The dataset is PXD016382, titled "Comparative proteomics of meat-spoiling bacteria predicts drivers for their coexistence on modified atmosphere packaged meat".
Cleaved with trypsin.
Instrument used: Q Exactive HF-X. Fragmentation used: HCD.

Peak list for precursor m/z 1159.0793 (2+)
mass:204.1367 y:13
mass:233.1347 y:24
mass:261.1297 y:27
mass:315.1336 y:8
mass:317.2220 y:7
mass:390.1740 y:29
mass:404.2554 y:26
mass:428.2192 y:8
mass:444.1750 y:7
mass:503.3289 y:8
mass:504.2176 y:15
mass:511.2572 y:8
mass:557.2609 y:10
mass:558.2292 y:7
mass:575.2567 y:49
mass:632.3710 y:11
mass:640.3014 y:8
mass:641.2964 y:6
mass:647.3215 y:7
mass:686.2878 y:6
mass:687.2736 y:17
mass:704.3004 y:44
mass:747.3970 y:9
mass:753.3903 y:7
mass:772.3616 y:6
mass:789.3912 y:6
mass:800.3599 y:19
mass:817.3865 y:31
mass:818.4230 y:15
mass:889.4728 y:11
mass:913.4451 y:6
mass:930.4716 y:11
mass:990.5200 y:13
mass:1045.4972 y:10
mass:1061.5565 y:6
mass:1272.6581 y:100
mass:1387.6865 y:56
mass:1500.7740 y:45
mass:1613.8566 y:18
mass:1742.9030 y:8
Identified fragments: y(2)+ +GK at 204.1367; y(3)+ +L at 317.2220; y(4)+ +S at 404.2554; y(5)+ +V at 503.3289; y(6)+ +E at 632.3710; y(7)+ +D at 747.3970; y(9)+ +AA at 889.4728; y(10)+ +T at 990.5200; y(11)+ +A at 1061.5565; y(13)+ +PN at 1272.6581; y(14)+ +D at 1387.6865; y(15)+ +I at 1500.7740; y(16)+ +I at 1613.8566; y(17)+ +E at 1742.9030; b(2)+ +M[+15.9949]I at 261.1297; b(3)+ +E at 390.1740; b(4)+ +N at 504.2176; b(5)+ +A at 575.2567; b(6)+ +E at 704.3004; b(7)+ +I at 817.3865; b(8)+ +I at 930.4716; b(9)+ +D at 1045.4972; b(5)-CH4SO+ at 511.2572; b(5)-NH3+ at 558.2292; b(6)-CH4SO+ at 640.3014; b(6)-H2O+ at 686.2878; b(6)-NH3+ at 687.2736; b(7)-CH4SO+ at 753.3903; b(7)-NH3+ at 800.3599; b(8)-NH3+ at 913.4451; a(2)+ at 233.1347; a(7)+ at 789.3912; int(ENA) at 315.1336; int(IENA) at 428.2192; int(ENAE) at 444.1750
Suggested sequence: M[+15.9949]IENAEIIDPNATAADEVSLGK [99%]
Molecular formula: C97H161N25O38S
Monoisotopic mass: 2316.1155 Da
Precursor mass error: +12.3 ppm
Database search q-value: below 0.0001
Precursor neutral mass: 2316.144 Da